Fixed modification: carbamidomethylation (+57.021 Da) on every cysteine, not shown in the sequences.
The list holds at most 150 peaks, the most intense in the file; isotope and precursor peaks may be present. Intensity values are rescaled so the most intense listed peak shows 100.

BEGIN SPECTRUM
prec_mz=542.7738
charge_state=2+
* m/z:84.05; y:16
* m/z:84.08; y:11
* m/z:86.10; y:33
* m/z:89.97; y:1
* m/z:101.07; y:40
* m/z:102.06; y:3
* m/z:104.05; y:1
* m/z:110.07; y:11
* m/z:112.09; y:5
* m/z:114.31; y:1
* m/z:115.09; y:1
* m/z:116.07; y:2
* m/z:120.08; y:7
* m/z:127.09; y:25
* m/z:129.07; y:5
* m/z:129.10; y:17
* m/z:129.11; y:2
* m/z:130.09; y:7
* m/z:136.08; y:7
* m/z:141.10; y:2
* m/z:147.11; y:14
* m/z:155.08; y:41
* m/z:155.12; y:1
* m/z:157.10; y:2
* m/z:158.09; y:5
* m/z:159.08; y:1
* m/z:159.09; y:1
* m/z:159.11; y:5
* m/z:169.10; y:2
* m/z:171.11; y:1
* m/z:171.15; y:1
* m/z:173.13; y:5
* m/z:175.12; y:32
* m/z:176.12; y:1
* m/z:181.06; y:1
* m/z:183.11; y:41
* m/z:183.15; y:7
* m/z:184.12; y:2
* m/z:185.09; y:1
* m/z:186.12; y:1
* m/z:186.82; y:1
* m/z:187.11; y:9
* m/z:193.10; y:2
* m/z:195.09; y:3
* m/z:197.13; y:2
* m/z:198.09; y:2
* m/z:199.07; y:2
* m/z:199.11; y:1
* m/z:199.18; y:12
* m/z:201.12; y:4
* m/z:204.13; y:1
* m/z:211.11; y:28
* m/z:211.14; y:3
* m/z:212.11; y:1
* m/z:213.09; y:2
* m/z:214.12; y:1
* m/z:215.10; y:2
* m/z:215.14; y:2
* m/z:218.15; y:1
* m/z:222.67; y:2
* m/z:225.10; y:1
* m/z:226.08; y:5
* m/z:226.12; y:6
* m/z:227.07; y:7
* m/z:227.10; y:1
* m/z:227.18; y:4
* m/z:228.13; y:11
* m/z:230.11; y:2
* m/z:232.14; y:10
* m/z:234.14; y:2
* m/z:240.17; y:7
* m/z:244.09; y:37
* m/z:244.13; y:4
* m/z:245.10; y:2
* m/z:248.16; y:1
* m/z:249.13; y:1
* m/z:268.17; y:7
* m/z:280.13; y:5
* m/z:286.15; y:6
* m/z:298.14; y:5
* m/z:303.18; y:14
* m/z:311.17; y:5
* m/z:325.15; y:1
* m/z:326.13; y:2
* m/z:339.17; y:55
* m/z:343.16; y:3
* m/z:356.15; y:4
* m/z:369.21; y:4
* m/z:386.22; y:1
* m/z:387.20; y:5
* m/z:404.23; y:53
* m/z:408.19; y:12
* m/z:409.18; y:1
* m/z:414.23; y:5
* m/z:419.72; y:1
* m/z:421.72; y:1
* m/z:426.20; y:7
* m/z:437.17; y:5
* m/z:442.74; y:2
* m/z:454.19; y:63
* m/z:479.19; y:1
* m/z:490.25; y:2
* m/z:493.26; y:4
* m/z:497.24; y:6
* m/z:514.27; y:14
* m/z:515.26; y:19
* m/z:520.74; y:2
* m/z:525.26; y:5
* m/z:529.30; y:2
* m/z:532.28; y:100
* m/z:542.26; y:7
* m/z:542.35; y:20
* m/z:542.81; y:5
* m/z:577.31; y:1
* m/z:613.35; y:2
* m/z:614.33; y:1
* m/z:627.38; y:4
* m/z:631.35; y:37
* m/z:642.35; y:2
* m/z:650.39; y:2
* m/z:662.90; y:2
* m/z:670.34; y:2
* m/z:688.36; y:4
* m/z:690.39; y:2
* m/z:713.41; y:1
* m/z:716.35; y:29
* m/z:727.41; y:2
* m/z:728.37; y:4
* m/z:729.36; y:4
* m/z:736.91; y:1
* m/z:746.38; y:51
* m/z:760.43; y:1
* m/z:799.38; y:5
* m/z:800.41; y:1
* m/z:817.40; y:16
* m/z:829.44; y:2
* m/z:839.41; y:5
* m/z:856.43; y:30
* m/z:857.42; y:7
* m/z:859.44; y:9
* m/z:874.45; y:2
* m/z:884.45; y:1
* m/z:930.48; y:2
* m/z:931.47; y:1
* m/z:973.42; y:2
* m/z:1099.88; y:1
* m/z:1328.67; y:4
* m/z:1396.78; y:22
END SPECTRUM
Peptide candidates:
  (pyro)-QVQDVQTQR [0.99]
Monoisotopic mass: 1083.5309 Da
Error: +2.0 ppm
Share of listed intensity explained: 57%
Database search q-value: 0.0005
Protein's organism: Sordaria macrospora
Measured neutral mass: 1083.533 Da
Order not fixed by the main ion series: Q1-V2
Marked peaks:
175.12  y1
303.18  y2
404.23  y3
532.28  y4
631.35  y5
746.38  y6
211.11  b2
339.17  b3
454.19  b4
158.09  y1-NH3
286.15  y2-NH3
386.22  y3-H2O
387.20  y3-NH3
514.27  y4-H2O
515.26  y4-NH3
613.35  y5-H2O
614.33  y5-NH3
728.37  y6-H2O
729.36  y6-NH3
856.43  y7-H2O
857.42  y7-NH3
193.10  b2-H2O
437.17  b4-NH3
84.05  a1
183.11  a2
311.17  a3
426.20  a4
187.11  int. DV-CO
215.10  int. DV
228.13  int. VQ
230.11  int. QT
244.09  int. QD
343.16  int. VQD
101.07  imm Q
112.09  imm R-NH3
129.11  imm R
176.12  y1 isotope
184.12  a2 isotope
212.11  b2 isotope
245.10  int. QD isotope

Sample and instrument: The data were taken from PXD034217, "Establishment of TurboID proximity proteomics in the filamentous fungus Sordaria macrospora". Origin (species): Sordaria macrospora. The sample: material: mycelium; medium: Sordaria Westergaard's medium with 50 nM biotin and 40 mg/L arginine; time: 4 days growth; treatment: biotin boost 10 µM, 30 min; extract: biotin affinity purification (Strep-Tactin). Protease: trypsin. The spectra were recorded on Q Exactive HF. The software merged each recognised isotope cluster into one peak at charge 1.